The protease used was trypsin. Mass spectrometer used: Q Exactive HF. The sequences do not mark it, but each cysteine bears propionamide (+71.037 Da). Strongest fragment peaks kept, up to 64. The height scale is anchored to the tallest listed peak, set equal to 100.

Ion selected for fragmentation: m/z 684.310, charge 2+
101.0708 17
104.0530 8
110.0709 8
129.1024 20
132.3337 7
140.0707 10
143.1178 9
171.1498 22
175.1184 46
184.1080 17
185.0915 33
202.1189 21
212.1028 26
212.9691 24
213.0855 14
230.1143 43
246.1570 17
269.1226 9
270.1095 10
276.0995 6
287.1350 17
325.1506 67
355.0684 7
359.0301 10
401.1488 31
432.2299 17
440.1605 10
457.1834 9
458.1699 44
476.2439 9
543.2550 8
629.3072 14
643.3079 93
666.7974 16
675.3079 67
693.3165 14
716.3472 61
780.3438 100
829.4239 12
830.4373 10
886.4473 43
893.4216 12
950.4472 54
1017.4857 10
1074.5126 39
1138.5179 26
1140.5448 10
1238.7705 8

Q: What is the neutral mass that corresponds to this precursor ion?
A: A neutral mass of 1366.605 Da follows from (m/z − 1.00728) × 2.

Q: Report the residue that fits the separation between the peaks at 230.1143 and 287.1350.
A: A gap of 57.0207 fits glycine (G), residue mass 57.0215.

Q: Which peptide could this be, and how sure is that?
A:
* QTGMGISNM(+15.99)WAR - high, 99%

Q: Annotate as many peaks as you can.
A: a1 = 101.0708 | M immonium = 104.0530 | y1 = 175.1184 | a2 = 202.1189 | b2-H2O = 212.1028 | b2-NH3 = 213.0855 | b2 = 230.1143 | y2 = 246.1570 | b3-H2O = 269.1226 | b3-NH3 = 270.1095 | b3 = 287.1350 | b4-NH3 = 401.1488 | y3 = 432.2299 | b5-H2O = 457.1834 | b5-NH3 = 458.1699 | b7 = 675.3079 | y5 = 693.3165 | y6-CH4SO = 716.3472 | y6 = 780.3438 | y7-CH4SO = 829.4239 | y8-CH4SO = 886.4473 | y7 = 893.4216 | y8 = 950.4472 | y9-CH4SO = 1017.4857 | y10-CH4SO = 1074.5126 | y10 = 1138.5179

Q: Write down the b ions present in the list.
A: b2, b3 and b7.

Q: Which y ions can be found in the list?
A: y1, y2, y3, y5, y6, y7, y8 and y10.

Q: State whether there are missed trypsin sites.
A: Zero.